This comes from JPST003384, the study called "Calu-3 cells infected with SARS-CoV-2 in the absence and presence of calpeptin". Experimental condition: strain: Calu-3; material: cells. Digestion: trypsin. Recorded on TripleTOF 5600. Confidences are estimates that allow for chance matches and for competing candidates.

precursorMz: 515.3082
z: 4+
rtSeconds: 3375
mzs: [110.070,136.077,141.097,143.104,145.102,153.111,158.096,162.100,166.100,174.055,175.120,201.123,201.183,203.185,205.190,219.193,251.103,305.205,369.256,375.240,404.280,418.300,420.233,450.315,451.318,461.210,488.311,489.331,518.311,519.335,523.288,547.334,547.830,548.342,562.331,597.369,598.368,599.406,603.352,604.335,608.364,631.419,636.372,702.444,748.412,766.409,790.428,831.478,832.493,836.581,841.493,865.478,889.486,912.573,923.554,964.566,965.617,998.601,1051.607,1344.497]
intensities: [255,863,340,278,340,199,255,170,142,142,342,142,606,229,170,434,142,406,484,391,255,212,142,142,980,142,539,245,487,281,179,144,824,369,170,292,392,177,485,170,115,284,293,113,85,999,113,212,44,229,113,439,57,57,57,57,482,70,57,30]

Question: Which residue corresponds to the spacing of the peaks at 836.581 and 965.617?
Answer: Difference 129.036, in line with glutamate (E) (residue mass 129.043).

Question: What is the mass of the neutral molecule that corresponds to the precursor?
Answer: In daltons, 2057.204, from (m/z − 1.00728) × 4.

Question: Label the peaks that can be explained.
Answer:
ion	m/z
y1 +R	175.120
y3 +SI	375.240
y4 +L	488.311
y5 +D	603.352
y6 +Y	766.409
y7 +V	865.478
b1++ +[+304.2054]-K[+304.2054]	369.256
b2 +V	836.581
b3 +E	965.617
b4++ +E	547.830
b5++ +V	597.369
y6-H2O	748.412
immonium Y	136.077

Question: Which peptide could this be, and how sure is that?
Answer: [+304.2054]-K[+304.2054]VEEVVYDLSIR
Estimated confidence: secure

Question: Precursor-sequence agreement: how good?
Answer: The computed m/z is 515.3068; the error is therefore +2.7 ppm.

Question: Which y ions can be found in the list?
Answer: y1, y3, y4, y5, y6 and y7.